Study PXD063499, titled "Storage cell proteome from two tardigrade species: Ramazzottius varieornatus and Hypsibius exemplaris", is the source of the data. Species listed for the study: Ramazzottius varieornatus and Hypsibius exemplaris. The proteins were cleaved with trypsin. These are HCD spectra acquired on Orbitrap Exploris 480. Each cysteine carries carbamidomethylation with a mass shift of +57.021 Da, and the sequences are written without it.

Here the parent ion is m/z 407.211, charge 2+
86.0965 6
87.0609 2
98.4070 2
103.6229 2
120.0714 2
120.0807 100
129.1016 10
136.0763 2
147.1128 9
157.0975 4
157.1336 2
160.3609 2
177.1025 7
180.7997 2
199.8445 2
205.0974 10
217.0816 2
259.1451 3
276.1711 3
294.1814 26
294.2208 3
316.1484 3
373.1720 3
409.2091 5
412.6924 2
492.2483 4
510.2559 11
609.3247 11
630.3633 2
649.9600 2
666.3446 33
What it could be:
- FGVTDFK (almost certain)
Modified residues: none
Calculated monoisotopic mass: 812.4069 Da
Intensity explained: 87%
Bond coverage: 6 of 6
Source protein: Diphosphomevalonate decarboxylase (RvY_07700, A0A1D1V355)
Neutral mass: 812.407 Da
Peak annotations: 147.11 -> y1, 294.18 -> y2, 409.21 -> y3, 510.26 -> y4, 609.32 -> y5, 666.34 -> y6, 205.10 -> b2, 129.10 -> y1-H2O, 492.25 -> y4-H2O, 177.10 -> a2, 276.17 -> a3, 157.10 -> GV internal, 217.08 -> TD internal, 316.15 -> VTD internal, 373.17 -> GVTD internal, 120.08 -> imm F